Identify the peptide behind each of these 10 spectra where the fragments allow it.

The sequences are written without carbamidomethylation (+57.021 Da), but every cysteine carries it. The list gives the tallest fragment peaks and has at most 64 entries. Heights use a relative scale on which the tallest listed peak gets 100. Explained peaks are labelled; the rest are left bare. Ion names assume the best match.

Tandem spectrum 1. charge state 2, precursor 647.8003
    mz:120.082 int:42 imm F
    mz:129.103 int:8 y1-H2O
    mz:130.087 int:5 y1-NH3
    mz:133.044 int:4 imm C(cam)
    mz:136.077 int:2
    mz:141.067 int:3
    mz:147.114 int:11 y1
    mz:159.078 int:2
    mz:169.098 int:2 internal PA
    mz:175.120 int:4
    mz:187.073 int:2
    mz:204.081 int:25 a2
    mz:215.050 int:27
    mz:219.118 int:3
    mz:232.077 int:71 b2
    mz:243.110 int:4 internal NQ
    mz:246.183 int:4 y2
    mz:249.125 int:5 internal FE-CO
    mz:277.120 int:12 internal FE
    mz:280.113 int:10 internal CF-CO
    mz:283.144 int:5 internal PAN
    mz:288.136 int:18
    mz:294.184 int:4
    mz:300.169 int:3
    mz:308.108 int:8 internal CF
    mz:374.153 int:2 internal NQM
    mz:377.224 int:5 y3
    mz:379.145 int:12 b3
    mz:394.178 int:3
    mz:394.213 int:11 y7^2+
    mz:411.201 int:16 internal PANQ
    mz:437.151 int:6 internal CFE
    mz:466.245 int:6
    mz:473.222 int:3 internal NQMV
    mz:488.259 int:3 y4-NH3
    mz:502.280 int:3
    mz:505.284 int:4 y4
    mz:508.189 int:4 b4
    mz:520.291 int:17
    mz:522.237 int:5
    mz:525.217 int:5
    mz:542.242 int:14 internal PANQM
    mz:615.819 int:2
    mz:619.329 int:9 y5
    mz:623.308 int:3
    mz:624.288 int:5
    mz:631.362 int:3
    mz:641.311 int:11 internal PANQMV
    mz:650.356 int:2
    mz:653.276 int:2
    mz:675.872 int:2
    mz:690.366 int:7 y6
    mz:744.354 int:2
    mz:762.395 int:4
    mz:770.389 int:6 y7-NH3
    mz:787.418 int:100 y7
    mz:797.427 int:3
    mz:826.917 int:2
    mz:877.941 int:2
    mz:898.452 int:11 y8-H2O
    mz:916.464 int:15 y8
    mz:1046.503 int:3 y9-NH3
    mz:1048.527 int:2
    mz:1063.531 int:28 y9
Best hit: ACFEPANQMVK
Certainty: near certain
Next best: none in contention
Matched intensity: 77% | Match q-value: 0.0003 | Order not shown by the fragments: A1-C2

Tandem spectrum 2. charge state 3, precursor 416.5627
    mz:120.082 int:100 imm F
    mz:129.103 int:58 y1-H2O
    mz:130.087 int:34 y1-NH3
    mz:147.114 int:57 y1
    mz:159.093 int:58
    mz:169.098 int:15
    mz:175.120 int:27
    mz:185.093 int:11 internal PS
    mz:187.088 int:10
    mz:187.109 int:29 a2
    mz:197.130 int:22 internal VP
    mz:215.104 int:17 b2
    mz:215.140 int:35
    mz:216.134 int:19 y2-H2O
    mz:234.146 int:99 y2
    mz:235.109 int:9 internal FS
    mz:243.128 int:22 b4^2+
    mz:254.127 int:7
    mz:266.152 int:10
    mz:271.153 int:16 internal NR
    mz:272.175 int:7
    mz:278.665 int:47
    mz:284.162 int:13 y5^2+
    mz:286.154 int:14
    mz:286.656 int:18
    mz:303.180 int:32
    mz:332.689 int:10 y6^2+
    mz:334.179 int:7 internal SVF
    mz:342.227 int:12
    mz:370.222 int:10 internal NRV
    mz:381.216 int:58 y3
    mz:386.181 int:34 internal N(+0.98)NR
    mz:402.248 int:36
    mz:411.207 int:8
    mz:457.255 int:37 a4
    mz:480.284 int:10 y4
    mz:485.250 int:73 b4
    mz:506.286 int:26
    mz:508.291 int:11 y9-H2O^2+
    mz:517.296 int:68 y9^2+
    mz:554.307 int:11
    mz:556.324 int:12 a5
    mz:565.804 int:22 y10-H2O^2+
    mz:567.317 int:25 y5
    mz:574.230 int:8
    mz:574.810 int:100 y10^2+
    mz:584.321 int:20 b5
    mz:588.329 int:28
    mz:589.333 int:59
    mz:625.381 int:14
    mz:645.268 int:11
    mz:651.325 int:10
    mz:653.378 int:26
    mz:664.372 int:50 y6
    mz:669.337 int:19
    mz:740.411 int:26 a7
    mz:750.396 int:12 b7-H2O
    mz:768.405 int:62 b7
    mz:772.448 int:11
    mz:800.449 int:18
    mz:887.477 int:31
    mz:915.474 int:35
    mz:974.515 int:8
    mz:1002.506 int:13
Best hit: VN(+0.98)NRVPSVFSK
Certainty: near certain
Next best: none in contention
Matched intensity: 63% | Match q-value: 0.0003 | Order not shown by the fragments: N3-R4

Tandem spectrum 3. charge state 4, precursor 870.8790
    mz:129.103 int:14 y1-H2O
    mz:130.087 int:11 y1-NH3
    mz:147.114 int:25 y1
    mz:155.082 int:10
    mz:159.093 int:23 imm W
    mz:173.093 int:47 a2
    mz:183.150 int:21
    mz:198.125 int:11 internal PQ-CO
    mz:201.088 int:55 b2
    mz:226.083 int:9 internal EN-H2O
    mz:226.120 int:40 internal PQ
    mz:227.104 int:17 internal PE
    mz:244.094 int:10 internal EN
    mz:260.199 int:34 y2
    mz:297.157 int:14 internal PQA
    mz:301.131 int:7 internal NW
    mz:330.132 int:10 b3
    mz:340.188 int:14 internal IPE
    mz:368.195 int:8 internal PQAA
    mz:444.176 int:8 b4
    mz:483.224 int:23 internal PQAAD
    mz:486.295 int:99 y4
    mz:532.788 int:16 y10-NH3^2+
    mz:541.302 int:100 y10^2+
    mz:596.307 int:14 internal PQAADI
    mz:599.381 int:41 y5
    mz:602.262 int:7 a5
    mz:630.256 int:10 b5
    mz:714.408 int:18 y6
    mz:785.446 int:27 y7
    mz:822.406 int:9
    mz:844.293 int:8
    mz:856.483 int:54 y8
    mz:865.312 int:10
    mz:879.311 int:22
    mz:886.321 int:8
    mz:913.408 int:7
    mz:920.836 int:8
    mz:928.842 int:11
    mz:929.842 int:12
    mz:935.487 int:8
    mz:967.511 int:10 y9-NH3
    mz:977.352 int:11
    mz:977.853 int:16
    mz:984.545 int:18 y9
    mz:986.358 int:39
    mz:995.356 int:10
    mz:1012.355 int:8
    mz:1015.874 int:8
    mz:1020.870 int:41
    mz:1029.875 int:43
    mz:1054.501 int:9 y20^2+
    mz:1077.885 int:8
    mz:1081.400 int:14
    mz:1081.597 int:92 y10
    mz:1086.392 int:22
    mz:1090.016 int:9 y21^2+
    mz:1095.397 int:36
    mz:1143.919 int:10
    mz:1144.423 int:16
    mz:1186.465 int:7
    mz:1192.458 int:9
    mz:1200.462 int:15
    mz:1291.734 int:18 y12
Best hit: AEENWNDENAEAGSMAVDSMPLPQAADIPEIK + a potassium ion in place of a proton (+37.956 Da) (site open)
Certainty: very likely
Next best: none in contention

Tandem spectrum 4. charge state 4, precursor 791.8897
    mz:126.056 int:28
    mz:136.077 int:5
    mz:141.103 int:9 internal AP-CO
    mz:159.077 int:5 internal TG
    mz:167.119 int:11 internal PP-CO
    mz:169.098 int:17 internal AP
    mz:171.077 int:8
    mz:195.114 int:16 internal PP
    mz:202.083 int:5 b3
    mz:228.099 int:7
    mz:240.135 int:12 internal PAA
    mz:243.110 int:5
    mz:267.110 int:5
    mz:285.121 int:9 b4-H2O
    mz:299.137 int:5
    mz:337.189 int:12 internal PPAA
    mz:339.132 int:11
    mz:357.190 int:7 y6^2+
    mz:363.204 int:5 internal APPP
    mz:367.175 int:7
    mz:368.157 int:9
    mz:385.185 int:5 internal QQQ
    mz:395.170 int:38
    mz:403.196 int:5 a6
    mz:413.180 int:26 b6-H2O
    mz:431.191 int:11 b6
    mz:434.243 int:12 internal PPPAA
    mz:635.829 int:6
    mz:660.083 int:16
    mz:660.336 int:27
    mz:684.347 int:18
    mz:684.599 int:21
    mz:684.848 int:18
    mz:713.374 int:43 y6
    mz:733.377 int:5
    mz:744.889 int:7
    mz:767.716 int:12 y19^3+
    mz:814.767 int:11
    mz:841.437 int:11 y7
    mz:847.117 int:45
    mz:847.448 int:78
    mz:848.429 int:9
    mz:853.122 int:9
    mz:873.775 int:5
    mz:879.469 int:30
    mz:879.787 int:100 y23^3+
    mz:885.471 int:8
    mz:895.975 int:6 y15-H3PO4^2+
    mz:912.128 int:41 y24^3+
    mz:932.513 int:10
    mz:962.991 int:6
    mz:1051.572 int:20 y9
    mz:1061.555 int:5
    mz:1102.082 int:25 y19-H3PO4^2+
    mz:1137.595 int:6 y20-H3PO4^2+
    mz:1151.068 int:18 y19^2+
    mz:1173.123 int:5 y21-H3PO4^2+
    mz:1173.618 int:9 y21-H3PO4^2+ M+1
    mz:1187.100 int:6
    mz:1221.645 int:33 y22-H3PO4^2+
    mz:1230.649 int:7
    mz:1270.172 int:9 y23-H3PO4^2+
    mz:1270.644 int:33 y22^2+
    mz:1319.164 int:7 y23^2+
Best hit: GGSTGAPPPAAPAMIEQEKRS(+79.97)PLQPQQQGR
Certainty: likely
Next best: none in contention

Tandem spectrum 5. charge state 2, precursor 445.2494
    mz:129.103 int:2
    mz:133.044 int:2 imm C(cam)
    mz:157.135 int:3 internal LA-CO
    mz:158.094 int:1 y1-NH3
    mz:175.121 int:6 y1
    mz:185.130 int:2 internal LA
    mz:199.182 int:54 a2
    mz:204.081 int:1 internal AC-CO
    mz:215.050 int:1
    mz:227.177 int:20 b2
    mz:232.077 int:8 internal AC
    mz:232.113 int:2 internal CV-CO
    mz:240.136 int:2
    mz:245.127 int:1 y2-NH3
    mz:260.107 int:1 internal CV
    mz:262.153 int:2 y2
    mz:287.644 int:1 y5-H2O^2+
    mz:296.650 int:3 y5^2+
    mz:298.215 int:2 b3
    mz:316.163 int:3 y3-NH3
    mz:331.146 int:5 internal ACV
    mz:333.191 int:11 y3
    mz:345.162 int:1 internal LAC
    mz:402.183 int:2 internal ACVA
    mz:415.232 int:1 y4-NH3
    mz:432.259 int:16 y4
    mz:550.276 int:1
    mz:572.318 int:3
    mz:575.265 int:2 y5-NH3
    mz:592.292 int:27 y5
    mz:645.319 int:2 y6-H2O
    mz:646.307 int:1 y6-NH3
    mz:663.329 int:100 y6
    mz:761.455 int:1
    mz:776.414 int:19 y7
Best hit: LLACVASR
Certainty: near certain
Next best: none in contention
Matched intensity: 97% | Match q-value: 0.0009 | Order not shown by the fragments: none

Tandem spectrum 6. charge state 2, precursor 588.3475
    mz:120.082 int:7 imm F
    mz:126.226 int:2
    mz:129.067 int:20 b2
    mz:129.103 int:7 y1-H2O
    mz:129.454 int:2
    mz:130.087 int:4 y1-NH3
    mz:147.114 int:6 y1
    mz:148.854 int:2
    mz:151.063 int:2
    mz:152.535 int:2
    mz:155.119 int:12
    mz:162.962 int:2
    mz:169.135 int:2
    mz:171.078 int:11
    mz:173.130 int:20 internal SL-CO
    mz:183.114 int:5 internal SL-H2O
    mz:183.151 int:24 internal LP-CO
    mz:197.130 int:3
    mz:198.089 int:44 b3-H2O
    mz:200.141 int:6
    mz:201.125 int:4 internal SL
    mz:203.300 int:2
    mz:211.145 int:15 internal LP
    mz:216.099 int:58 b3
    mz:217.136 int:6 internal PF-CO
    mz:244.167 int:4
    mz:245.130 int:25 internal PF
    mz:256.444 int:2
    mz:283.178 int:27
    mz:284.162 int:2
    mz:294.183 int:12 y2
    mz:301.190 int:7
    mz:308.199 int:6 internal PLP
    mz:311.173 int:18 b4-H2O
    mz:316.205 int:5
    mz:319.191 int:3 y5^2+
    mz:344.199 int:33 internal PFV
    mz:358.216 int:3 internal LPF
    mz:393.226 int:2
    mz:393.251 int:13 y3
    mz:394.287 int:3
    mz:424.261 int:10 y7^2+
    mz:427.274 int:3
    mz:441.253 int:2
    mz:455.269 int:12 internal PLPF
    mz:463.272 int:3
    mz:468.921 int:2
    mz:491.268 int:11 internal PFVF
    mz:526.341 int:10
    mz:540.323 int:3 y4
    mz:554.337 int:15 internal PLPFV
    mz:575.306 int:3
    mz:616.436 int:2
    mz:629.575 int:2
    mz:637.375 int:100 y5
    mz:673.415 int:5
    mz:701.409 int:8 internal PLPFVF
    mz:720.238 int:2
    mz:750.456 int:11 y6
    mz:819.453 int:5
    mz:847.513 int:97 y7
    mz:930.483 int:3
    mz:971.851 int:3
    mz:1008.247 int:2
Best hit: GASLPLPFVFK
Certainty: near certain
Next best: none in contention
Matched intensity: 80% | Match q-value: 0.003 | Order not shown by the fragments: G1-A2

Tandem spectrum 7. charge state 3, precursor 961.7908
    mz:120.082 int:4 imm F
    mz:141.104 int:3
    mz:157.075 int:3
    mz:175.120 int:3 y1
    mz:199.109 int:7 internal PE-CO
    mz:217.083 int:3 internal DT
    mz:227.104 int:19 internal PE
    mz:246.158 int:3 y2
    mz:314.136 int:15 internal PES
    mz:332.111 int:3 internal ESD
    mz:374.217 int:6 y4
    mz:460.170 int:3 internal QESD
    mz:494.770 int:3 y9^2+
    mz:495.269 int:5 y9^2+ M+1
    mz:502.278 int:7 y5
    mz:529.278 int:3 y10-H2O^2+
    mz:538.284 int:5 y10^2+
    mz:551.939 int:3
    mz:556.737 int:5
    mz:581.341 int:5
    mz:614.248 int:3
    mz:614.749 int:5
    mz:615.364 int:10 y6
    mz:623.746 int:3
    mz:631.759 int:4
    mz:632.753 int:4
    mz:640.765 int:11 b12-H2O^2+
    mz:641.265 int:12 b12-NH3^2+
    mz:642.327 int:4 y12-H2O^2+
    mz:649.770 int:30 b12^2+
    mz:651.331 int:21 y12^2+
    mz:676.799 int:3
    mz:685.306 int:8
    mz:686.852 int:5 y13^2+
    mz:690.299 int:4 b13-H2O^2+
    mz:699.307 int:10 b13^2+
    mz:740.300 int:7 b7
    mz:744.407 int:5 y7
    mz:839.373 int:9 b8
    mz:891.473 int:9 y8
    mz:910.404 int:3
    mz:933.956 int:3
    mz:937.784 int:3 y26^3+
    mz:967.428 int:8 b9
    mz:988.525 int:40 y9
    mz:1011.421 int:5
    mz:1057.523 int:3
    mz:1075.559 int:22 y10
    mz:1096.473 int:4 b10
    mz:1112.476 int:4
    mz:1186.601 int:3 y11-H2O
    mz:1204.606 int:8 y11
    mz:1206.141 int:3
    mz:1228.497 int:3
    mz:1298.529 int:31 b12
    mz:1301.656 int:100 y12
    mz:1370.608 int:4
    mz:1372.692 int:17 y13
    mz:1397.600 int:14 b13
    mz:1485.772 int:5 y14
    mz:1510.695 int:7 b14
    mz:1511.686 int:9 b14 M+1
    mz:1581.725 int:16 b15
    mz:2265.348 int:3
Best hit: ADTNNSHVQESDVLAPESPFELQGAAR picked at isotope +1
Certainty: near certain
Next best: none in contention
Matched intensity: 87% | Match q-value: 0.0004 | Order not shown by the fragments: D2-H7, S11-D12, G24-A25

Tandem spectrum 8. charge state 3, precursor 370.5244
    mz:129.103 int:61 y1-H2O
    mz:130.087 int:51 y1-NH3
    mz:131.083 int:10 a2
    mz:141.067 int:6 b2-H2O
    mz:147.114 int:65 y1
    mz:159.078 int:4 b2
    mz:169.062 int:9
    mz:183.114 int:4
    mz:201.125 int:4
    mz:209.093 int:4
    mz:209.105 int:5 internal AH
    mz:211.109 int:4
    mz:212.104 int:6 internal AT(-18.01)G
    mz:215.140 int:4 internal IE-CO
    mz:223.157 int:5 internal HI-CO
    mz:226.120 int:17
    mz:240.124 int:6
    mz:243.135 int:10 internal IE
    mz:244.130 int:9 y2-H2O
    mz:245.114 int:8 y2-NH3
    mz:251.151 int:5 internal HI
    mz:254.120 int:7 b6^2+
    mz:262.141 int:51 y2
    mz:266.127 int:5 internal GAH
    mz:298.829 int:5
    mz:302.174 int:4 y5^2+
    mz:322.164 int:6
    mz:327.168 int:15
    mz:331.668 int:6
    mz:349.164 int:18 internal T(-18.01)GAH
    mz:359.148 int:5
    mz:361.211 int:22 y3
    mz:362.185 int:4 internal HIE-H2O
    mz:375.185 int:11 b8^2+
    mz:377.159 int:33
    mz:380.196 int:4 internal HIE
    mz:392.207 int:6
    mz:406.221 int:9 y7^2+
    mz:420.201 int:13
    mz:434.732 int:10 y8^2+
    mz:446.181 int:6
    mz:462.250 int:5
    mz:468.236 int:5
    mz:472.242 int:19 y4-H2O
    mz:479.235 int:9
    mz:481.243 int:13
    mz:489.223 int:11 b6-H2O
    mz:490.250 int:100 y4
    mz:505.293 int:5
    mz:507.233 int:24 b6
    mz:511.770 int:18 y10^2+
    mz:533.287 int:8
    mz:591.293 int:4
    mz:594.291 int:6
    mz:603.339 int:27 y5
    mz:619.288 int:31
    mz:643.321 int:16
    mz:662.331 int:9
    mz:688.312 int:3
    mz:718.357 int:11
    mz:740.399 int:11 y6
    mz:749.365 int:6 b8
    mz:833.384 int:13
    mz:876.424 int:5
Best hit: SAT(-18.01)GAHIEVDK
Certainty: very likely
Next best: none in contention
Matched intensity: 68% | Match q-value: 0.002 | Order not shown by the fragments: none

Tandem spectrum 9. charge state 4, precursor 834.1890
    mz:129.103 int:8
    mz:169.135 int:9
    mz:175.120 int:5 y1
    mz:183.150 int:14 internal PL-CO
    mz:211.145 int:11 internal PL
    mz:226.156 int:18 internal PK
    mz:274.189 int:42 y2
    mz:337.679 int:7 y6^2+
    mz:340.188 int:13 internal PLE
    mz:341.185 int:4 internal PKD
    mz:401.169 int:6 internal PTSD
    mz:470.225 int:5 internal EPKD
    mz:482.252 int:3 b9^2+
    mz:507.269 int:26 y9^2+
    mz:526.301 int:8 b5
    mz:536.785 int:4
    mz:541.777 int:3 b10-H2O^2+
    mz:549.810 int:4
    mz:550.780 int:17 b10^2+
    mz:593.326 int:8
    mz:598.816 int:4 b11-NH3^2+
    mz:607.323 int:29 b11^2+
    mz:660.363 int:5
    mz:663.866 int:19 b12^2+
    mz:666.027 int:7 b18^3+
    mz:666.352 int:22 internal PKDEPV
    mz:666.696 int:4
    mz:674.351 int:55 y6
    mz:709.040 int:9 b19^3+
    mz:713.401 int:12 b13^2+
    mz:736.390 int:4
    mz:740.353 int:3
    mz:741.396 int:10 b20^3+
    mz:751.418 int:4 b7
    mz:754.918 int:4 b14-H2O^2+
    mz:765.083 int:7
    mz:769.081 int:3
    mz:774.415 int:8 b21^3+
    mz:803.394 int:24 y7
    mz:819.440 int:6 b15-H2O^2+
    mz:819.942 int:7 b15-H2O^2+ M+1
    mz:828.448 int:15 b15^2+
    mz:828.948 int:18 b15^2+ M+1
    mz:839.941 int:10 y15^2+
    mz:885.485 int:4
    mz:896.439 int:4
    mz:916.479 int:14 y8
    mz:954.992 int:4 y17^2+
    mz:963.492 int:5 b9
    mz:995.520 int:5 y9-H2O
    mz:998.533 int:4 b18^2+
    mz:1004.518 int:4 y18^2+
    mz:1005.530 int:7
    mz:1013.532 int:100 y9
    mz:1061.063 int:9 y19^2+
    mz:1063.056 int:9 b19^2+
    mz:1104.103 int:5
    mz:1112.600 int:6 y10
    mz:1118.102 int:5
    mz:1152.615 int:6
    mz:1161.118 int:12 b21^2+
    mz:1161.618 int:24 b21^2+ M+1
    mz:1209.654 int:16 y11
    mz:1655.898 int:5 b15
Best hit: N(+0.98)GPKKPQPDHILVTEPKDEPVPLEPTSDVR
Certainty: very likely
Next best: none in contention
Matched intensity: 88% | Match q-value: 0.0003 | Order not shown by the fragments: N1-K5, P6-Q7, P8-D9, T14-E15, P16-D18, P25-D28

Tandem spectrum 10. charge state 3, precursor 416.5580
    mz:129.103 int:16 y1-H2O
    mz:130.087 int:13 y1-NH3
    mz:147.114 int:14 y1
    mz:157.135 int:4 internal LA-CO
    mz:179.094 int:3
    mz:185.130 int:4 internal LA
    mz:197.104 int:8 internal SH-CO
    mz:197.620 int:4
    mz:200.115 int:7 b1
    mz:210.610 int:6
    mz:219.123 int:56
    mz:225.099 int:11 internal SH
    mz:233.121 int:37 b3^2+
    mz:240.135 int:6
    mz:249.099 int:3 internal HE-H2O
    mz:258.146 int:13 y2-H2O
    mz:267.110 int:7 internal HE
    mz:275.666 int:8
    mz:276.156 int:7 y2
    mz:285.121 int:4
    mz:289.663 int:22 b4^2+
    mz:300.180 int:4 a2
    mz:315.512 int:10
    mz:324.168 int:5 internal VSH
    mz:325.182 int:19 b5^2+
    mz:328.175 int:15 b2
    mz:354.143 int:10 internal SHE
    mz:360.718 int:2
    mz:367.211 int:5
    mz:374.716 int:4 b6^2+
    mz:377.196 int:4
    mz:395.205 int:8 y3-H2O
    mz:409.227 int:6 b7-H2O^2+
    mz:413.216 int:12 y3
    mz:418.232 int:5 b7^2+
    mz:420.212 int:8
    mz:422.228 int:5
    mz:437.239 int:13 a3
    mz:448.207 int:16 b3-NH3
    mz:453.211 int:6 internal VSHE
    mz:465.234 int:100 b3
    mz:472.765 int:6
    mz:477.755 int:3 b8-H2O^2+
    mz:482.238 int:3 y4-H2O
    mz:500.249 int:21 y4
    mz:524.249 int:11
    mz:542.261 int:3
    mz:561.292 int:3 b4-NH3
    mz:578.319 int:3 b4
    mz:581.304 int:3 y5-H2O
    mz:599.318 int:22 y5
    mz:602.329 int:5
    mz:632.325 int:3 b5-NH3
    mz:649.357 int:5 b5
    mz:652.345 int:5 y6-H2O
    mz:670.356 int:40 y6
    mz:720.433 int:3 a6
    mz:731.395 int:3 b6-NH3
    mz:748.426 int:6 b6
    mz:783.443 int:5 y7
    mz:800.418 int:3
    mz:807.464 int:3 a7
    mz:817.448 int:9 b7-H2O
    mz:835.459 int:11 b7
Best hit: (+43.01)-RQHLAVSHEK
Certainty: very likely
Next best: none in contention
Matched intensity: 78% | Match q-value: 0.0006 | Order not shown by the fragments: none

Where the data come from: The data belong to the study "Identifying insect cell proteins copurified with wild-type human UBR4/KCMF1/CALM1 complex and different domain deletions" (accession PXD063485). Sampled organism(s): Trichoplusia ni. The peptides result from digestion with trypsin. Setup: Orbitrap Exploris 480, HCD.